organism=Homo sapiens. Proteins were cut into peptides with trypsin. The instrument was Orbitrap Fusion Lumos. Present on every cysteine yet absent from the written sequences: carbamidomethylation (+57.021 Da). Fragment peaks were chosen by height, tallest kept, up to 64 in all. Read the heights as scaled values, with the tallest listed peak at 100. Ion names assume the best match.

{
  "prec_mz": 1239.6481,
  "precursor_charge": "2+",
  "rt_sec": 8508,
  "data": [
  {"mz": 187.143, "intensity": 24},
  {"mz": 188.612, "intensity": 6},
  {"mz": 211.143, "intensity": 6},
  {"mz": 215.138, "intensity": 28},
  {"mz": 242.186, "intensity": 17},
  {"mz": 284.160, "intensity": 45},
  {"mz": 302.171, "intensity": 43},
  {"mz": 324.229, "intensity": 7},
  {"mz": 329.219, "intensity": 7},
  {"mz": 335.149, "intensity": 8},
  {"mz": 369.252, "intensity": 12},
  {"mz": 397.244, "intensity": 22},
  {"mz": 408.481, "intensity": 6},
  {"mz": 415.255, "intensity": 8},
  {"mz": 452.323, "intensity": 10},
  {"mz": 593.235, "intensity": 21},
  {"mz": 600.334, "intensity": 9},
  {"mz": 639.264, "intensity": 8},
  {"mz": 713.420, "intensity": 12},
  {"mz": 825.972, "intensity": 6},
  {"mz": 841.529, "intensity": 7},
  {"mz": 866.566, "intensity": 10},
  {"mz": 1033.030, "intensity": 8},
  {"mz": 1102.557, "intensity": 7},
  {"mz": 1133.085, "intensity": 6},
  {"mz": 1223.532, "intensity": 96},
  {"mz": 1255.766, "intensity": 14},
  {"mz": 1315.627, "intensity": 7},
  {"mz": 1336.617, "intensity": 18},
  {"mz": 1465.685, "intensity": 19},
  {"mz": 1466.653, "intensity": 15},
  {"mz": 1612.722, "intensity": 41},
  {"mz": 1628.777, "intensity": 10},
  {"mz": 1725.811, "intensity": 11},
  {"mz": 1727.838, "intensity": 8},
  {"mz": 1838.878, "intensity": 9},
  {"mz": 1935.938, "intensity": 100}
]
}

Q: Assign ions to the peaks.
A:
187.143,a2
211.143,int PL
215.138,b2
242.186,int LK
284.160,b3-H2O
302.171,b3
324.229,int PLL
329.219,int SLK
335.149,y2
397.244,b4-H2O
415.255,b4
452.323,int LKPL
593.235,y4
600.334,int PLLFE
713.420,int PLLFEI
866.566,b8
1223.532,y10
1255.766,b11
1336.617,y11
1612.722,y13
1725.811,y14
1838.878,y15
1935.938,y16

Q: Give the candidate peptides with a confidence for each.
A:
* TLSLKPLLFEIPGFLTDEECR	0.99

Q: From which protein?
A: Transmembrane prolyl 4-hydroxylase (P4HTM, Q9NXG6), residues 137 to 157.

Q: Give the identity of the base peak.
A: The annotation at m/z 1935.938 is y16, which stands for the last 16 residues (PLLFEIPGFLTDEECR), charge 1+.